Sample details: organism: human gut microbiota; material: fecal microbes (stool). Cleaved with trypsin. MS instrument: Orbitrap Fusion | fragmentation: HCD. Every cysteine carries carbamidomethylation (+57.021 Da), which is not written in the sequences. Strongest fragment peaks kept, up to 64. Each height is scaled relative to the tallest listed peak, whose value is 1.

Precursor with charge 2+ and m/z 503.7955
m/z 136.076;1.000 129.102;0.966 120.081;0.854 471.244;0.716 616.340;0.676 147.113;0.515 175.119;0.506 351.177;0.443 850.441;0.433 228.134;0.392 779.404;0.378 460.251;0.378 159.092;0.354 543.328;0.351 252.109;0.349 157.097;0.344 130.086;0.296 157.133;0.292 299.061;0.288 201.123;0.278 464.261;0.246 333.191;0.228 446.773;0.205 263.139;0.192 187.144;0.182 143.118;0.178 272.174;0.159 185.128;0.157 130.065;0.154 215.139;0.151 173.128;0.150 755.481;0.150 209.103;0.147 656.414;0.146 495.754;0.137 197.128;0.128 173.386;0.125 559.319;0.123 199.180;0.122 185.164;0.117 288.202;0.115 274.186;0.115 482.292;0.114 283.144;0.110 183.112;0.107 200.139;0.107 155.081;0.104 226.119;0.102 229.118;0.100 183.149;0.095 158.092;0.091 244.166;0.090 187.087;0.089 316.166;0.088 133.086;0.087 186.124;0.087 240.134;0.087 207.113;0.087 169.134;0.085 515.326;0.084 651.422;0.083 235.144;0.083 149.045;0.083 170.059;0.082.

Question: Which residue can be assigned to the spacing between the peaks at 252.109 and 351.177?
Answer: The difference is 99.068, which corresponds to valine (V), residue mass 99.068.

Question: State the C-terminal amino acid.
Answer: That is lysine (K).

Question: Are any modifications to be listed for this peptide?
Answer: Yes. To be listed: carbamylation on the N-terminus.

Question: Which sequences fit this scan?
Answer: (carb)-AHVIPIWK (0.90)

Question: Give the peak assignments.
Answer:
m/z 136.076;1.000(n/a) 129.102;0.966(y1-H2O) 120.081;0.854(n/a) 471.244;0.716(n/a) 616.340;0.676(n/a) 147.113;0.515(y1) 175.119;0.506(n/a) 351.177;0.443(b3) 850.441;0.433(n/a) 228.134;0.392(n/a) 779.404;0.378(n/a) 460.251;0.378(n/a) 159.092;0.354(immonium W) 543.328;0.351(y4) 252.109;0.349(b2) 157.097;0.344(n/a) 130.086;0.296(y1-NH3) 157.133;0.292(n/a) 299.061;0.288(n/a) 201.123;0.278(n/a) 464.261;0.246(b4) 333.191;0.228(y2) 446.773;0.205(y7^2+) 263.139;0.192(n/a) 187.144;0.182(n/a) 143.118;0.178(n/a) 272.174;0.159(n/a) 185.128;0.157(n/a) 130.065;0.154(n/a) 215.139;0.151(n/a) 173.128;0.150(n/a) 755.481;0.150(y6) 209.103;0.147(n/a) 656.414;0.146(y5) 495.754;0.137(n/a) 197.128;0.128(n/a) 173.386;0.125(n/a) 559.319;0.123(n/a) 199.180;0.122(n/a) 185.164;0.117(n/a) 288.202;0.115(n/a) 274.186;0.115(n/a) 482.292;0.114(n/a) 283.144;0.110(n/a) 183.112;0.107(n/a) 200.139;0.107(n/a) 155.081;0.104(n/a) 226.119;0.102(n/a) 229.118;0.100(n/a) 183.149;0.095(n/a) 158.092;0.091(n/a) 244.166;0.090(n/a) 187.087;0.089(n/a) 316.166;0.088(y2-NH3) 133.086;0.087(n/a) 186.124;0.087(n/a) 240.134;0.087(n/a) 207.113;0.087(n/a) 169.134;0.085(n/a) 515.326;0.084(n/a) 651.422;0.083(n/a) 235.144;0.083(n/a) 149.045;0.083(n/a) 170.059;0.082(n/a).